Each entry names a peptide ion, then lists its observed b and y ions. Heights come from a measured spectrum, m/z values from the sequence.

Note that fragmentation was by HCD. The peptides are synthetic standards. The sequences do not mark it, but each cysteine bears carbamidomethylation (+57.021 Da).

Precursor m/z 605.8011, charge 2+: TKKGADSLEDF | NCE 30
(166.086, 52%) "y1+"
(230.150, 15%) "b2+"
(281.113, 66%) "y2+"
(301.169, 1%) "b6++"
(358.245, 3%) "b3+"
(401.227, 12%) "b8++"
(410.156, 7%) "y3+"
(415.266, 1%) "b4+"
(465.748, 24%) "b9++"
(486.303, 5%) "b5+"
(523.262, 100%) "b10++"
(555.277, 3%) "y10++"
(601.330, 15%) "b6+"
(610.272, 2%) "y5+"
(688.362, 9%) "b7+"
(801.446, 25%) "b8+"
(930.489, 40%) "b9+"
(981.452, 15%) "y9+"
(1045.516, 18%) "b10+"

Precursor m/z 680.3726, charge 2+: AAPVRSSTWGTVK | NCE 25
(143.081, 8%) "b2+"
(147.113, 55%) "y1+"
(246.181, 24%) "y2+"
(347.229, 8%) "y3+"
(404.250, 15%) "y4+"
(495.304, 11%) "b5+"
(557.786, 9%) "b11++"
(590.330, 8%) "y5+"
(607.320, 8%) "b12++"
(609.336, 100%) "y11++"
(644.854, 11%) "y12++"
(770.416, 11%) "b8+"
(865.441, 8%) "y8+"
(956.495, 19%) "b9+"
(1013.516, 11%) "b10+"
(1021.543, 7%) "y9+"
(1114.564, 37%) "b11+"
(1213.632, 64%) "b12+"
(1217.664, 10%) "y11+"

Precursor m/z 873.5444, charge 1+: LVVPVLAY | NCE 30
(182.081, 9%) "y1+"
(213.160, 52%) "b2+"
(253.118, 6%) "y2+"
(312.228, 17%) "b3+"
(366.202, 29%) "y3+"
(409.281, 36%) "b4+"
(508.349, 13%) "b5+"
(562.324, 100%) "y5+"
(621.433, 10%) "b6+"
(661.392, 15%) "y6+"
(692.471, 8%) "b7+"

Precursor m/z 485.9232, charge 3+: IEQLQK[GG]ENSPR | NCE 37
(175.119, 32%) "y1+"
(243.134, 32%) "b2+"
(272.172, 80%) "y2+"
(359.204, 42%) "y3+"
(371.193, 29%) "b3+"
(422.717, 6%) "y6++"
(473.247, 82%) "y4+"
(484.277, 6%) "b4+"
(602.289, 100%) "y5+"
(844.427, 66%) "y6+"
(972.486, 48%) "y7+"
(1085.570, 27%) "y8+"

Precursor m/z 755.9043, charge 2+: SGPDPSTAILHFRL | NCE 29
(132.102, 5%) "y1+"
(145.061, 2%) "b2+"
(242.114, 9%) "b3+"
(288.203, 7%) "y2+"
(357.140, 25%) "b4+"
(435.271, 17%) "y3+"
(454.193, 4%) "b5+"
(485.795, 4%) "y8++"
(529.311, 3%) "y9++"
(541.225, 3%) "b6+"
(572.330, 30%) "y4+"
(577.838, 100%) "y10++"
(635.351, 4%) "y11++"
(642.273, 2%) "b7+"
(683.878, 25%) "y12++"
(685.414, 32%) "y5+"
(690.357, 4%) "b13++"
(712.388, 12%) "y13++"
(713.310, 4%) "b8+"
(798.498, 19%) "y6+"
(826.394, 5%) "b9+"
(869.536, 20%) "y7+"
(939.478, 2%) "b10+"
(970.583, 16%) "y8+"
(1057.615, 17%) "y9+"
(1076.537, 3%) "b11+"
(1154.668, 83%) "y10+"
(1223.605, 2%) "b12+"
(1269.695, 11%) "y11+"
(1366.748, 2%) "y12+"

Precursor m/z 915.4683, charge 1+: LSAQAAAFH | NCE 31
(156.077, 100%) "y1+"
(272.160, 6%) "b3+"
(303.145, 86%) "y2+"
(374.182, 69%) "y3+"
(400.219, 14%) "b4+"
(445.219, 53%) "y4+"
(471.256, 35%) "b5+"
(516.257, 34%) "y5+"
(542.293, 32%) "b6+"
(613.330, 39%) "b7+"
(760.399, 19%) "b8+"